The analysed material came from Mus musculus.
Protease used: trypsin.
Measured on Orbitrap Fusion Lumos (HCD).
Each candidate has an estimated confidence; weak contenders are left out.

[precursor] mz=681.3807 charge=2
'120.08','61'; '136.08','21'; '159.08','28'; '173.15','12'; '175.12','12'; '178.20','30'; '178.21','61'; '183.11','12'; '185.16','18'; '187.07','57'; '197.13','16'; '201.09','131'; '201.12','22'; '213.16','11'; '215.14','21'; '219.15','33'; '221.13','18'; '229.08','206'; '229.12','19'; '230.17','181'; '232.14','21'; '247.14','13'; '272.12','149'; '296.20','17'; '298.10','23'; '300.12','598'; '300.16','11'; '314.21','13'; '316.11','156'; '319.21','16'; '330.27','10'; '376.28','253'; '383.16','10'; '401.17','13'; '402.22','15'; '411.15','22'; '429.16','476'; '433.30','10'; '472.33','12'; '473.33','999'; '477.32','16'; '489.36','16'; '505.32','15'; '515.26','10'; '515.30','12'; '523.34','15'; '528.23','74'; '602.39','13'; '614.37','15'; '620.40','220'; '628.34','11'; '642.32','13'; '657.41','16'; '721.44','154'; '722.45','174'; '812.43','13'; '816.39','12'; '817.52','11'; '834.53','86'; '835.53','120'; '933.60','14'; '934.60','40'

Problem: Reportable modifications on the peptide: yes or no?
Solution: Yes; acetylation on the N-terminus and a TMT 6/10/11-plex tag on K10.

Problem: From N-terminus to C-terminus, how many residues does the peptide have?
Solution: It contains 10 residues.

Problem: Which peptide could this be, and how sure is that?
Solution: [+42.0106]-ADAEVITFPK[+229.1629], probability 99%

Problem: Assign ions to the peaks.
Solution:
120.08,imm. F
159.08,int. DA-28
185.16,int. VI-28
187.07,int. DA
197.13,int. IT-18
201.09,a2
201.12,int. EV-28
213.16,int. VI
215.14,int. IT
229.08,b2
229.12,int. EV
230.17,tag ion
272.12,a3
296.20,int. VIT-18
298.10,int. DAE-18
300.12,b3
300.16,int. AEV
314.21,int. VIT
316.11,int. DAE
376.28,y1
401.17,a4
411.15,b4-18
429.16,b4
473.33,y2
528.23,b5
602.39,y3-18
620.40,y3
721.44,y4
834.53,y5
933.60,y6

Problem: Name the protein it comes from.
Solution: H/ACA ribonucleoprotein complex subunit DKC1 (Dkc1, Q9ESX5), residues 2 to 11.

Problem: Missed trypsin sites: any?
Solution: Zero missed sites.

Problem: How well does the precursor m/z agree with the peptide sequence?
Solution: Calculated m/z 681.3793 implies an error of +2.0 ppm.

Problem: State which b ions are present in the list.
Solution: b2, b3, b4 and b5.